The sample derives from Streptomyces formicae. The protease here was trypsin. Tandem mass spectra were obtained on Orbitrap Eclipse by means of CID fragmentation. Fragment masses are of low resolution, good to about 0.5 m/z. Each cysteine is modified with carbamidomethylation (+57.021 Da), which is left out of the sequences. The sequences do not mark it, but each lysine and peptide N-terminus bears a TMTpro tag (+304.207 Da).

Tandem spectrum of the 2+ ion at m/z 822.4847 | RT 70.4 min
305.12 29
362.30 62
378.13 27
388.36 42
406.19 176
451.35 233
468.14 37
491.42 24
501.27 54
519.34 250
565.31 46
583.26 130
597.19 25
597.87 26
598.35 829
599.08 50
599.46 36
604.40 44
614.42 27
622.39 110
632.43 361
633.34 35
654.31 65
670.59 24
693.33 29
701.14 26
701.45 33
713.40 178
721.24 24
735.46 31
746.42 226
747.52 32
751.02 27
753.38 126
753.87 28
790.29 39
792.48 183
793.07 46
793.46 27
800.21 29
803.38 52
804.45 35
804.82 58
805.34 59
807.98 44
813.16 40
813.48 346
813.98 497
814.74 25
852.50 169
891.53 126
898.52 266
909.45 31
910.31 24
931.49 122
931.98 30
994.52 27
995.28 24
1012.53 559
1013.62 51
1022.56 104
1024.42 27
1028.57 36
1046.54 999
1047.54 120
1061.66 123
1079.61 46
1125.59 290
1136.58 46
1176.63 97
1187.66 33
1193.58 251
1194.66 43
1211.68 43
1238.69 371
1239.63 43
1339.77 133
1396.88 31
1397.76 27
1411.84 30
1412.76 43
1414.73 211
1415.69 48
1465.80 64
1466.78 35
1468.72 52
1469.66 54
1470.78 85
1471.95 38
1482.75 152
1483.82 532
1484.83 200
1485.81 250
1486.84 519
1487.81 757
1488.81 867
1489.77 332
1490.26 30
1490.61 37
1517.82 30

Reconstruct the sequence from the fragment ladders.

Precursor (2+) at m/z 822.4847: neutral mass 1642.955 Da.

With water plus a proton (19.018) as the starting point, the y ladder from the C-terminus reads:
y1 451.35: +432.33 = K(+304.21)
y? 622.39: +171.04 = maybe G + N; order not shown
y? 792.48: +170.09 = maybe A + V, or G + L/I; order not shown
y? 891.53: +99.05 = V
y? 1061.66: +170.13 = maybe A + V, or G + L/I; order not shown
y? 1176.63: +114.97 = D
From: last y ion; to: whole peptide (MH+); difference: 467.33 = Y with the terminal +304.21

b ions read from the N-terminal end; the starting point is a proton (1.007):
b1 468.14: +467.13 = Y with the terminal +304.21
b2 583.26: +115.12 = D
b3 654.31: +71.05 = A
b4 753.38: +99.07 = V
b5 852.50: +99.12 = V
b6 909.45: +56.95 = G
b7 1022.56: +113.11 = L/I
b8 1079.61: +57.05 = G
b9 1136.58: +56.97 = G
b10 1193.58: +57.00 = G
From the final b ion to the full peptide (MH+, water subtracted): 432.37 = K(+304.21)

YDAVVGLGGGK, calculated mass 1642.954 Da, is the peptide that was matched. These steps cannot tell L from I.

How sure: confident, 99%
Interpreted peaks: 451.35: y1, 468.14: b1, 583.26: b2, 604.40: y4-H2O, 622.39: y4, 654.31: b3, 753.38: b4, 792.48: y6, 813.48: p-H2O^2, 852.50: b5, 891.53: y7, 909.45: b6, 1022.56: b7, 1061.66: y9, 1079.61: b8, 1136.58: b9, 1176.63: y10, 1193.58: b10, 1194.66: b10 iso1